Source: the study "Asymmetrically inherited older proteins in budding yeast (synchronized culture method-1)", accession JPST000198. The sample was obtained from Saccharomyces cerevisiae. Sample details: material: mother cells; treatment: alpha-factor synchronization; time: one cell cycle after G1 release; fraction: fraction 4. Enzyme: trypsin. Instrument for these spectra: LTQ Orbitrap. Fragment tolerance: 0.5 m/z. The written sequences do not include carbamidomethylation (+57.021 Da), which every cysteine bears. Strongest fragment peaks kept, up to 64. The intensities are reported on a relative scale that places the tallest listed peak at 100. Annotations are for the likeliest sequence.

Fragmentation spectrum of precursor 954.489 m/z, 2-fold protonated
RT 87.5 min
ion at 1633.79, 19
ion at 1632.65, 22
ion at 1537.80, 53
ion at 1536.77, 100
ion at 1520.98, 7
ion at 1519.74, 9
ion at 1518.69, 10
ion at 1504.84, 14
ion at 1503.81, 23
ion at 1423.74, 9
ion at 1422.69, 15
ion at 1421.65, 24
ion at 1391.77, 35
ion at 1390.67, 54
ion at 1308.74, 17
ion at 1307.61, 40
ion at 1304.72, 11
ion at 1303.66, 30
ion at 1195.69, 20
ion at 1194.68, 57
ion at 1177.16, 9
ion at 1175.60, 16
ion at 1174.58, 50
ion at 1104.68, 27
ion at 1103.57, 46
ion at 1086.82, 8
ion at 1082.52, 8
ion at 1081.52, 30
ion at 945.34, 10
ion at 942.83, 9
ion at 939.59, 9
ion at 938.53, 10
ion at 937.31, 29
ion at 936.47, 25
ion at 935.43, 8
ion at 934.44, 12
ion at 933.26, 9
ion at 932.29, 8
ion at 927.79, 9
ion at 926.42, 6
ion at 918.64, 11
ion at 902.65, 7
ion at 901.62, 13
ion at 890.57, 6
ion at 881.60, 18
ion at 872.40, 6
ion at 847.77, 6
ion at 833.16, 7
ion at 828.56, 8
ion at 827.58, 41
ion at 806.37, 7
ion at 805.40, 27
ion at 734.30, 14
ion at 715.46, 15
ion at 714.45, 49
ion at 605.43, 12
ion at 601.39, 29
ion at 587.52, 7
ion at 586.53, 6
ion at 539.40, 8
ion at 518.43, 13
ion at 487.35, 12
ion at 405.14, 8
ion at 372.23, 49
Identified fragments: 372.23 = y3, 405.14 = b3, 487.35 = y4, 518.43 = b4, 601.39 = y5, 605.43 = b5, 714.45 = y6, 715.46 = y6 M+1, 734.30 = b6, 805.40 = b7, 806.37 = b7 M+1, 827.58 = y7, 828.56 = y7 M+1, 934.44 = b8-H2O, 945.34 = p-H2O²⁺, 1081.52 = b9, 1082.52 = b9 M+1, 1103.57 = y9, 1104.68 = y9 M+1, 1174.58 = y10, 1175.60 = y10 M+1, 1194.68 = b10, 1195.69 = b10 M+1, 1303.66 = y11, 1304.72 = y11 M+1, 1307.61 = b11, 1308.74 = b11 M+1, 1390.67 = y12, 1391.77 = y12 M+1, 1421.65 = b12, 1422.69 = b12 M+1, 1503.81 = y13, 1504.84 = y13 M+1, 1518.69 = b13-H2O, 1536.77 = b13, 1537.80 = b13 M+1
Match: FKEISEAFEILNDPQK [near certain]
Modifications: none | Formula: C87H134N20O28 | Explained intensity: 77% | Bonds covered: 10 of 15 | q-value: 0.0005 | Taxon: Saccharomyces cerevisiae | Stretches of unproven order: F1-E3, F8-E9, P14-K16